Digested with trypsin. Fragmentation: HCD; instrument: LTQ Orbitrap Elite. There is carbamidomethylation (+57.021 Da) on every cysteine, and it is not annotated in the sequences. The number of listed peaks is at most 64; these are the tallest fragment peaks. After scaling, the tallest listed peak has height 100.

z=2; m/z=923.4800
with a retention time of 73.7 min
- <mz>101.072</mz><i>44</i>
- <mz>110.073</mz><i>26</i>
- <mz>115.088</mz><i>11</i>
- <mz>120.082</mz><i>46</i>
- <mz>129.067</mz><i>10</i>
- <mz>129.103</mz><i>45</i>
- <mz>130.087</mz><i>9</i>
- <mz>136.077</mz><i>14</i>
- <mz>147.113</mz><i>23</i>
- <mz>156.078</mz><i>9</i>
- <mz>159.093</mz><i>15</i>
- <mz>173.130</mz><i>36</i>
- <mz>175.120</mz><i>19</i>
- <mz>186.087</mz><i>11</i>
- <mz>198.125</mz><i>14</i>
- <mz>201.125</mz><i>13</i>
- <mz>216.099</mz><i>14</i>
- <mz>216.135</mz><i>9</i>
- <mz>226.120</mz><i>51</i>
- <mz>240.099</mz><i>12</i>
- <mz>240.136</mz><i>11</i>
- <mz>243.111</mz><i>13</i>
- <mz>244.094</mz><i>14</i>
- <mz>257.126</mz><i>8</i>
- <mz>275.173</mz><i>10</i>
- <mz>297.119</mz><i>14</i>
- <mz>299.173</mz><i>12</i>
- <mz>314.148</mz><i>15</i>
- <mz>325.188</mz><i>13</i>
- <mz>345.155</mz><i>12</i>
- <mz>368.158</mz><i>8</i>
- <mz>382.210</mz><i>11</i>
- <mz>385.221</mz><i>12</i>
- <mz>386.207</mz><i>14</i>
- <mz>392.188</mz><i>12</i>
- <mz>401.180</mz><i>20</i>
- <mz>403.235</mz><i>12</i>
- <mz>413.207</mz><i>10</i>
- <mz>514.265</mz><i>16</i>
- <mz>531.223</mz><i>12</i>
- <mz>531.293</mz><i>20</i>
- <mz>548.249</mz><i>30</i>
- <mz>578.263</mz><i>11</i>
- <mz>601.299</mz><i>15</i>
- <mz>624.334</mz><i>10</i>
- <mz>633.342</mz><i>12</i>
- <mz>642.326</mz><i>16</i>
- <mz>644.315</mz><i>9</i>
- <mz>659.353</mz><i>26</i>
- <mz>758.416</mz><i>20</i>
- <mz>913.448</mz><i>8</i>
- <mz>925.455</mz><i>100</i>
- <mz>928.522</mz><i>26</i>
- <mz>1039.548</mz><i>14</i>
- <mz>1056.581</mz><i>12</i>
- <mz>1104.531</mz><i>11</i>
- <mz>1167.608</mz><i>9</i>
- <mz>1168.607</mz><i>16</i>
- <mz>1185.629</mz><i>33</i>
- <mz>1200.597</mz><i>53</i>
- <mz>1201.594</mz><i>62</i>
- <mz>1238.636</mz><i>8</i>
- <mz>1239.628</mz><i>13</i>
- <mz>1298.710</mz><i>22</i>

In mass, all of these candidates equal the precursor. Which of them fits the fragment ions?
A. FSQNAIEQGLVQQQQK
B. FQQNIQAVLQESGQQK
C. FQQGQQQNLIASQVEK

A - FSQNAIEQGLVQQQQK.

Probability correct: 0.99
Marked peaks: 120.082 is imm F | 129.103 is y1-H2O | 101.072 is imm Q | 1185.629 is y10 | 548.249 is b5 | 928.522 is y8 | 659.353 is y5 | 147.113 is y1 | 1298.710 is y11 | 758.416 is y6 | 401.180 is int(SQNA) | 531.293 is y4 | 514.265 is y4-NH3 | 642.326 is y5-NH3 | 1168.607 is y10-NH3 | 314.148 is int(QNA) | 386.207 is y3-NH3 | 1039.548 is y9-NH3 | 299.173 is int(NAI) | 385.221 is y3-H2O | 1056.581 is y9 | 345.155 is b3-H2O | 403.235 is y3 | 531.223 is b5-NH3 | 275.173 is y2 | 1167.608 is y10-H2O | 644.315 is b6-NH3 | 130.087 is y1-NH3